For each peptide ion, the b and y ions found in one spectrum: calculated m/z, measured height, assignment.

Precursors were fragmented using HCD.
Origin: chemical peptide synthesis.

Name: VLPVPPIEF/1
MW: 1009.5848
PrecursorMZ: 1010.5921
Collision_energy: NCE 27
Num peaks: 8
213.160 1 b2+
310.213 5 b3+
409.281 2 b4+
505.266 2 y4+
506.334 1 b5+
602.318 100 y5+
798.440 9 y7+
845.513 2 b8+

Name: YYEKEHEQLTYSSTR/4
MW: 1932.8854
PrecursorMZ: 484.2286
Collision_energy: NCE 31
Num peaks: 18
175.119 15 y1+
225.619 3 y4++
276.167 16 y2+
327.134 18 b2+
363.199 53 y3+
414.217 12 y7++
441.207 3 b10+++
450.231 100 y4+
456.177 1 b3+
490.211 4 b7++
554.241 44 b8++
610.783 16 b9++
613.294 47 y5+
661.307 13 b10++
714.342 6 y6+
850.373 1 b6+
979.416 6 b7+
1107.474 1 b8+

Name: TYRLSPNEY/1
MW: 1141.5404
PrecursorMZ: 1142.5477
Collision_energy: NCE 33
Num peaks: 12
265.118 10 b2+
311.124 2 y2+
421.219 44 b3+
425.167 8 y3+
522.219 100 y4+
534.303 15 b4+
609.251 28 y5+
621.336 28 b5+
832.431 12 b7+
878.437 11 y7+
961.474 50 b8+
1041.500 8 y8+

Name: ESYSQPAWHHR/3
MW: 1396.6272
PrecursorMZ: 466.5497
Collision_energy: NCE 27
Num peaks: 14
175.119 7 y1+
217.082 2 b2+
225.122 3 y3++
312.178 9 y2+
318.162 5 y4++
353.680 4 y5++
402.207 100 y6++
449.237 11 y3+
509.752 34 y8++
591.284 13 y9++
634.800 4 y10++
635.316 14 y4+
706.353 7 y5+
803.406 34 y6+

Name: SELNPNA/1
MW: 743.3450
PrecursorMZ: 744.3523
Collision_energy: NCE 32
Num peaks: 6
204.098 13 y2+
217.082 27 b2+
301.151 100 y3+
330.166 11 b3+
415.194 8 y4+
444.209 6 b4+

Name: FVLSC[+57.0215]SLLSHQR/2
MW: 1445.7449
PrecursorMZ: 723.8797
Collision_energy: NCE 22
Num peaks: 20
175.119 9 y1+
247.144 33 b2+
303.178 12 y2+
360.228 7 b3+
440.236 14 y3+
447.260 14 b4+
500.753 4 y8++
527.268 33 y4+
544.269 25 y9++
600.811 100 y10++
640.353 14 y5+
650.346 7 y11++
694.323 7 b6+
840.469 16 y7+
920.491 6 b8+
1000.499 18 y8+
1087.531 26 y9+
1144.582 6 b10+
1200.615 23 y10+
1272.641 5 b11+

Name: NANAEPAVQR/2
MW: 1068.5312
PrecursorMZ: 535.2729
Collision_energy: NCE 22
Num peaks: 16
175.119 3 y1+
186.087 43 b2+
300.130 12 b3+
303.178 7 y2+
371.167 23 b4+
402.246 2 y3+
442.733 14 y8++
473.283 2 y4+
478.251 6 y9++
500.210 32 b5+
570.336 100 y5+
699.378 33 y6+
767.368 3 b8+
770.416 31 y7+
884.458 41 y8+
895.427 1 b9+